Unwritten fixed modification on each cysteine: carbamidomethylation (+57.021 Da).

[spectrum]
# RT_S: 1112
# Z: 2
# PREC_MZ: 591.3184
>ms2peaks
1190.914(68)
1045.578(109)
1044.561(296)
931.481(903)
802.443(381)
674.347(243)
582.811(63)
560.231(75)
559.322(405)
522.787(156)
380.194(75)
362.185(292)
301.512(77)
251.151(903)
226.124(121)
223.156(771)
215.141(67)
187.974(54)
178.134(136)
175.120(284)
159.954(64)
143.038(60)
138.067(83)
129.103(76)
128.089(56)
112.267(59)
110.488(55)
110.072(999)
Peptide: HLEKDAALER (confidence 70%) or HIEKDAALER (confidence 25%)
These differ only by I and L, which have the same mass.
Observed mass: 1180.622 Da
Ions assigned (top candidate):
m/z 110.072: immonium H
m/z 175.120: y1
m/z 223.156: a2
m/z 251.151: b2
m/z 362.185: b3-18
m/z 380.194: b3
m/z 522.787: y9(2+)
m/z 559.322: y5
m/z 582.811: precursor-17(2+)
m/z 674.347: y6
m/z 802.443: y7
m/z 931.481: y8
m/z 1044.561: y9

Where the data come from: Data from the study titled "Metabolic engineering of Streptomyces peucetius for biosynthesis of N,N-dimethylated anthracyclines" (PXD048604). The sample originates from Streptomyces peucetius subsp. caesius. The peptides come from proteins digested with trypsin. The instrument was Q Exactive HF, and the fragmentation method was HCD.